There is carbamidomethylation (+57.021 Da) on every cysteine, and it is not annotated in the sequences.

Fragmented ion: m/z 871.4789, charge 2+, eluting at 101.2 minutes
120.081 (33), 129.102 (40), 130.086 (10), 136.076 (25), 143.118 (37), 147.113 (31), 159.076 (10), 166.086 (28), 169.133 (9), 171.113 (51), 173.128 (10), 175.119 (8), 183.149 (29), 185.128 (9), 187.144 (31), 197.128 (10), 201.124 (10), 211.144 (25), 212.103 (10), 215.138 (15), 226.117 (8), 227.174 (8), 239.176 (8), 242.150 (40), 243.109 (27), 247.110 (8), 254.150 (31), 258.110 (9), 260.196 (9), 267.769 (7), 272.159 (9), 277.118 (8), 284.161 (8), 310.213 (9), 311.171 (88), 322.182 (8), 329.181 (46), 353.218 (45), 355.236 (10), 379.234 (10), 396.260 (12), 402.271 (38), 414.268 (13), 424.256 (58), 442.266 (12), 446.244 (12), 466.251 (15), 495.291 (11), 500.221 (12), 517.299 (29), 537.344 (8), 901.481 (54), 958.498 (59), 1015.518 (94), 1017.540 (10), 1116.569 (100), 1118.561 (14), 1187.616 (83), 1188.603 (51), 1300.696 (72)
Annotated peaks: 129.102 y1-H2O; 130.086 y1-NH3; 143.118 a2; 147.113 y1; 159.076 int(AS); 171.113 b2; 173.128 int(SI-CO); 185.128 int(IA); 201.124 int(SI); 212.103 int(GGP); 227.174 int(IL); 242.150 b3; 254.150 int(IAS-H2O); 258.110 int(N[Deamidated]AA); 260.196 y2; 272.159 int(IAS); 311.171 b4-H2O; 329.181 b4; 402.271 y4; 414.268 a5; 424.256 b5-H2O; 442.266 b5; 517.299 y5; 537.344 b6-H2O; 901.481 y9; 958.498 y10; 1015.518 y11; 1116.569 y12; 1187.616 y13; 1300.696 y14
Peptide call: GIASILATGGPGMVN[Deamidated]AALK
Reliability: firm
Modified residues: deamidation on N15 | Molecular formula: C76H132N20O24S | Calculated monoisotopic mass: 1740.9444 Da | Precursor error: -0.7 ppm | Backbone bonds with an ion: 13 of 18 | Species: Streptococcus mutans | Order not fixed by the main ion series: G1-I2, P11-V14

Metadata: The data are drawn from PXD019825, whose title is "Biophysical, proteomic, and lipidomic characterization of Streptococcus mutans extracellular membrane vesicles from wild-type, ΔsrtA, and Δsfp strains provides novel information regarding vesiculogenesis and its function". The biological material was derived from Streptococcus mutans serotype C. Sample details: material: cytoplasmic membrane; medium: Terleckyj defined medium; genotype: srtA deletion. The protease here was trypsin. Acquired on Q Exactive HF.